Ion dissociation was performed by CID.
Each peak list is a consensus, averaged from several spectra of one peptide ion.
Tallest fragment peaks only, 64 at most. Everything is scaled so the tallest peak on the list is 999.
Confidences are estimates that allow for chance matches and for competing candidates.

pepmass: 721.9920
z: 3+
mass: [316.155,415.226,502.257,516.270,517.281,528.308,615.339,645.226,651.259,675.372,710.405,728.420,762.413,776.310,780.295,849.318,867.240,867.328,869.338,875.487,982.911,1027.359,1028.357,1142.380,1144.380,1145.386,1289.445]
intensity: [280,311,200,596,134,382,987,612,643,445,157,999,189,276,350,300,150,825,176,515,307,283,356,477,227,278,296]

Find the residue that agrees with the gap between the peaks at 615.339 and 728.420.
A gap of 113.081 fits leucine or isoleucine (L/I), residue mass 113.084.

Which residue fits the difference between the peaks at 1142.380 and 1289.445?
Peak-to-peak difference 147.065; matches phenylalanine (F), residue mass 147.068.

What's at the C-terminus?
That is lysine (K).

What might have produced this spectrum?
ISPAFVLFFDC[+57.0215]SEEDMEK
Confidence: 99%
Next best: none

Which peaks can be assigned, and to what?
316.155 is internal PAF, 415.226 is internal PAFV, 516.270 is b5, 517.281 is b5+i, 528.308 is internal PAFVL, 615.339 is b6, 645.226 is y10(2+), 651.259 is y5, 675.372 is internal PAFVLF, 710.405 is b7-H2O, 728.420 is b7, 780.295 is y6, 849.318 is y7-H2O, 867.328 is y7, 875.487 is b8, 1027.359 is y8, 1028.357 is y8+i, 1142.380 is y9, 1289.445 is y10

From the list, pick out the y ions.
y5, y6, y7, y8, y9 and y10.

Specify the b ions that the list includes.
b5, b6, b7 and b8.